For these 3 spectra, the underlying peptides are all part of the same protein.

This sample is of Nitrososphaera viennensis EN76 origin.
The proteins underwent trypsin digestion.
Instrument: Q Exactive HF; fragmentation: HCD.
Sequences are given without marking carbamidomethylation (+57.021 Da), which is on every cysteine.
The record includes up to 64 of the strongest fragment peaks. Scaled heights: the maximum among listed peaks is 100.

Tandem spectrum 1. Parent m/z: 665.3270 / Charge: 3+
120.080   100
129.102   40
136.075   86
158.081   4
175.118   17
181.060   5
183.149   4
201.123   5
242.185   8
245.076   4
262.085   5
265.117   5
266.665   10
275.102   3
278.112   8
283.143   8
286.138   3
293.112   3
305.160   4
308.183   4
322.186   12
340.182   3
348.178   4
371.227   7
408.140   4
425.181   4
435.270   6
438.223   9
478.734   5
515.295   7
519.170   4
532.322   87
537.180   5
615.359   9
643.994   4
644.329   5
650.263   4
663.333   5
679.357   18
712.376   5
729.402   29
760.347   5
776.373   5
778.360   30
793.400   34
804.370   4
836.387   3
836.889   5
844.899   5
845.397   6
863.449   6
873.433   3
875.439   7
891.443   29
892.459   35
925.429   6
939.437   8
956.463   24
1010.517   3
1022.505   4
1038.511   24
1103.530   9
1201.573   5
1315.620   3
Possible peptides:
1. LKEYEDIFYNM(+15.99)PLFR | 0.98
Peak identities: immonium F = 120.080; immonium Y = 136.075; y1 = 175.118; b2 = 242.185; int(ED) = 245.076; int(NM(+15.99)) = 262.085; int(EY-CO) = 265.117; y4^2 = 266.665; int(EY-H2O) = 275.102; int(YN) = 278.112; int(EY) = 293.112; y2-NH3 = 305.160; y5-CH4SO^2 = 308.183; y2 = 322.186; y5^2 = 340.182; b3 = 371.227; int(YED) = 408.140; int(FYN) = 425.181; y3 = 435.270; y7^2 = 478.734; y4-NH3 = 515.295; y4 = 532.322; int(EYED) = 537.180; y5-CH4SO = 615.359; parent-CH4SO^3 = 643.994; parent-CH4SO^3 13C = 644.329; b5 = 663.333; y5 = 679.357; y6-CH4SO = 729.402; b6-H2O = 760.347; y6-NH3 = 776.373; b6 = 778.360; y6 = 793.400; b13^2 = 836.889; a7 = 863.449; b7-H2O = 873.433; b7 = 891.443; y7-CH4SO = 892.459; y7-NH3 = 939.437; y7 = 956.463; a8 = 1010.517; b8 = 1038.511; y8 = 1103.530; b9 = 1201.573; b10 = 1315.620

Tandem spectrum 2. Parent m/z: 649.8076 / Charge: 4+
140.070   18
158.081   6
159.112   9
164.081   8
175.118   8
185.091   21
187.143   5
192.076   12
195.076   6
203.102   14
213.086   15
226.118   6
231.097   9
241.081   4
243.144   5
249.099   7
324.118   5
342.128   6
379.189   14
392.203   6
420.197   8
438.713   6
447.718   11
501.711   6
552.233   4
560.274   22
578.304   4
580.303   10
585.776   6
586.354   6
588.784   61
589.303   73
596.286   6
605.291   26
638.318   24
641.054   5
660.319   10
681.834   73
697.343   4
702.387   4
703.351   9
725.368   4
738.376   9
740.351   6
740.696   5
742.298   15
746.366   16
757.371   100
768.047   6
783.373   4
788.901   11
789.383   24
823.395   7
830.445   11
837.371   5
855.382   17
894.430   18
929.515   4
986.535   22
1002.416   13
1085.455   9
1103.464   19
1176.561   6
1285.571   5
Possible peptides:
1. ETEEDRLM(+15.99)TLSVGPQHPGSGHFR | 0.99
Peak identities: y1 = 175.118; a2 = 203.102; b2-H2O = 213.086; int(PQ) = 226.118; b2 = 231.097; b3-H2O = 342.128; y7^2 = 379.189; int(GPQH) = 420.197; y8-H2O^2 = 438.713; y8^2 = 447.718; b8-H2O^2 = 501.711; b9-H2O^2 = 552.233; y10^2 = 560.274; y11^2 = 588.784; y12^2 = 638.318; y6 = 660.319; y13^2 = 681.834; y19^3 = 703.351; y14^2 = 738.376; y7-NH3 = 740.351; b6-H2O = 742.298; y20^3 = 746.366; y7 = 757.371; y15^2 = 788.901; y21^3 = 789.383; b7-H2O = 855.382; y8 = 894.430; b8-H2O = 1002.416; b9-H2O = 1103.464; y11 = 1176.561

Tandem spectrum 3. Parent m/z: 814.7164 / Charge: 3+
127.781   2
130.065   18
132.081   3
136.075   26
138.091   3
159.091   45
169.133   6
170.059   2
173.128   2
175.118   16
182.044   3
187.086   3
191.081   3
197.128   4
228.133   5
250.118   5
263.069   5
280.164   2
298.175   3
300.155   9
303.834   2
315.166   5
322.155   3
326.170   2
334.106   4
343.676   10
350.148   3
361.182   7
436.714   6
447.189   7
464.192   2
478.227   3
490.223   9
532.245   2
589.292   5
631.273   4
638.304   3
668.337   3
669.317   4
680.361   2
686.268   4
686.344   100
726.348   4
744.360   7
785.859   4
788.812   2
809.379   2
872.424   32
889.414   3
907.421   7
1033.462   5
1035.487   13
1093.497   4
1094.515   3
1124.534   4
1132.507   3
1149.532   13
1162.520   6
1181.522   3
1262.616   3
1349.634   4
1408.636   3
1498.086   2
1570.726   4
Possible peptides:
1. LADM(+15.99)PSIYWSLNYWPVEADR | 0.99
Peak identities: immonium Y = 136.075; immonium W = 159.091; int(PV-CO) = 169.133; y1 = 175.118; int(PV) = 197.128; int(LN) = 228.133; int(DM(+15.99)) = 263.069; int(PSI-H2O) = 280.164; int(PSI) = 298.175; b3 = 300.155; int(SLN) = 315.166; int(YW-CO) = 322.155; int(PVE) = 326.170; int(ADM(+15.99)) = 334.106; y6^2 = 343.676; int(YW) = 350.148; y3 = 361.182; y7^2 = 436.714; b4 = 447.189; int(NYW) = 464.192; int(SLNY) = 478.227; y4 = 490.223; y5 = 589.292; b6 = 631.273; y6-H2O = 668.337; y6-NH3 = 669.317; b7-CH4SO = 680.361; y6 = 686.344; b7-H2O = 726.348; b7 = 744.360; y7 = 872.424; b8-H2O = 889.414; b8 = 907.421; y8 = 1035.487; b9 = 1093.497; y9-NH3 = 1132.507; y9 = 1149.532; b10-H2O = 1162.520; y10 = 1262.616; y11 = 1349.634; b13 = 1570.726

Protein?
NADH-quinone oxidoreductase subunit D (nuoD, A0A060HPD0).

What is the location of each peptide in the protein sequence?
ETEEDRLMTLSVGPQHPGSGHFR (21-43), LKEYEDIFYNMPLFR (202-216), LADMPSIYWSLNYWPVEADR (367-386).

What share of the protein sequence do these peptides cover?
Covered: 58 of 386 residues = 15%.